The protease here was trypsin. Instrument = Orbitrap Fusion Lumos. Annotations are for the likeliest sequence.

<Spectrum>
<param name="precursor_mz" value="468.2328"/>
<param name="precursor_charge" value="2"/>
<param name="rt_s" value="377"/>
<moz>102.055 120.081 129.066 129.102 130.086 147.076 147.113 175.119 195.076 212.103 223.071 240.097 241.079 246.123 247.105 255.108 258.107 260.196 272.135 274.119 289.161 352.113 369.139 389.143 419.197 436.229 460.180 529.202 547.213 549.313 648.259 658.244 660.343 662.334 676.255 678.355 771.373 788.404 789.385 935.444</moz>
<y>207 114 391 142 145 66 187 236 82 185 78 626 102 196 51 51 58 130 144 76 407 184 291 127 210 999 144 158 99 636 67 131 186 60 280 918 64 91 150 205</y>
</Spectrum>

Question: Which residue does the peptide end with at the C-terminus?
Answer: That is arginine (R).

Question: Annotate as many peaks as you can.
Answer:
102.055: a1
120.081: imm F
175.119: y1
240.097: b2-18
241.079: b2-17
258.107: b2
272.135: y2-17
289.161: y2
369.139: b3-18
436.229: y3
549.313: y4
660.343: y5-18
678.355: y5
788.404: y6-18
789.385: y6-17

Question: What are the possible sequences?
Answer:
- EQELFNR [0.99]

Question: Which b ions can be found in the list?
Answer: b2.

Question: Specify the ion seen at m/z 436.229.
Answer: That peak, m/z 436.229, is y3: the last 3 residues (FNR), charge 1+.

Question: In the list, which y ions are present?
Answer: y1, y2, y3, y4 and y5.

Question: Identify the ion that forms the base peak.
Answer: At m/z 436.229 the ion is y3, which denotes the last 3 residues (FNR), charge 1+.